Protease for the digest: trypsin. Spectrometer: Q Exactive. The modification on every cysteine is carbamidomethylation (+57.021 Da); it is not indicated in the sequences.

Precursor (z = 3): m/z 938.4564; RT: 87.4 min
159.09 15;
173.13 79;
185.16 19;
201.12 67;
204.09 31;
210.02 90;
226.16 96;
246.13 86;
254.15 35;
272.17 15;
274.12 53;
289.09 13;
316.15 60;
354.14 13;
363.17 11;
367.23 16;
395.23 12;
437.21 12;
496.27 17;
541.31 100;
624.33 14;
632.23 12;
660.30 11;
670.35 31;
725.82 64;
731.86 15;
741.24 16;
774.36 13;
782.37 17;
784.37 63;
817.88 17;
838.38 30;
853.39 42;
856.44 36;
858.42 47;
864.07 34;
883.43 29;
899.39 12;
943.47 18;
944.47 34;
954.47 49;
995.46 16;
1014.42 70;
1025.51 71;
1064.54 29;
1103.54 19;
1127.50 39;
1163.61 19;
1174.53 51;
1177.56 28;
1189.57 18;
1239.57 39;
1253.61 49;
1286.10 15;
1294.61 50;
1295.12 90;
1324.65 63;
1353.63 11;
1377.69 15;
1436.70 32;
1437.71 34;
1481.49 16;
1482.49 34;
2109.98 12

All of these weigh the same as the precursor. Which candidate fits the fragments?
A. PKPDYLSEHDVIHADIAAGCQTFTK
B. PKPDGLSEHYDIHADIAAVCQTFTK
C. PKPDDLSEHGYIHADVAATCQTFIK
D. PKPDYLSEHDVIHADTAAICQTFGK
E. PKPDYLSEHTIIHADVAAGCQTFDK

Answer: B
b and y ions with a match: 6 for A, 15 for B, 6 for C, 2 for D and 3 for E.

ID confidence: firm, 99%
Ions assigned: 395.23 (y3), 496.27 (y4), 624.33 (y5), 784.37 (y6), 883.43 (y7), 954.47 (y8), 1025.51 (y9), 1253.61 (y11), 1324.65 (y12), 995.46 (y17^2), 1103.54 (y19^2), 1294.61 (y23^2), 226.16 (b2), 1239.57 (b11), 838.38 (b15^2), 1286.10 (y23-17^2), 943.47 (b9-18), 354.14 (int. SEH), 1295.12 (y23^2+i)